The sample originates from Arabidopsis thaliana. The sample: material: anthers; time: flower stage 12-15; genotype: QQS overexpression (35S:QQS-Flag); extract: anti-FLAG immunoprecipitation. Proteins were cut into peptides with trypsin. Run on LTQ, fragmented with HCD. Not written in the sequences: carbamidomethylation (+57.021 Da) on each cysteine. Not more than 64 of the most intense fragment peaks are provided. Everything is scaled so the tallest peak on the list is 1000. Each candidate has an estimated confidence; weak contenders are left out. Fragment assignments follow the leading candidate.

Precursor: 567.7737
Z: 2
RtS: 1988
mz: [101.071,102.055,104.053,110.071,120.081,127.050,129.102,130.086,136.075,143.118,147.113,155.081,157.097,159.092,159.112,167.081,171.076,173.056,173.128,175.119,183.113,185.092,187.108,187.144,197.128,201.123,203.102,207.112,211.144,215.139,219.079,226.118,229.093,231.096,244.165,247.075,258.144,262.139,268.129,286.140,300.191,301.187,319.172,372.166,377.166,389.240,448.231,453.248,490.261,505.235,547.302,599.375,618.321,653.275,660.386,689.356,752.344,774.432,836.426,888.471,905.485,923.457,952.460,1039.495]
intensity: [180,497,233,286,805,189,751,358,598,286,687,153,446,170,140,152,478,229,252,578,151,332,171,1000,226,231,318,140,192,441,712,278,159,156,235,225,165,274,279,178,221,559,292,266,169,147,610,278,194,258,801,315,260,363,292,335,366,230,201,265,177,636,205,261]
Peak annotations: 175.119 [y1 +R] | 448.231 [y3 +CL] | 547.302 [y4 +V] | 660.386 [y5 +L] | 774.432 [y6 +N] | 888.471 [y7 +N] | 247.075 [b2 +DM] | 219.079 [a2] | 104.053 [immonium M]
Top candidate: DMNNLVCLR
Confidence in the match: confident, 99%
Calculated monoisotopic mass: 1133.5321 Da
Precursor error: +0.6 ppm
Matched intensity: 19%
Bond coverage: 6 of 8
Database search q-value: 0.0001
Observed mass: 1133.533 Da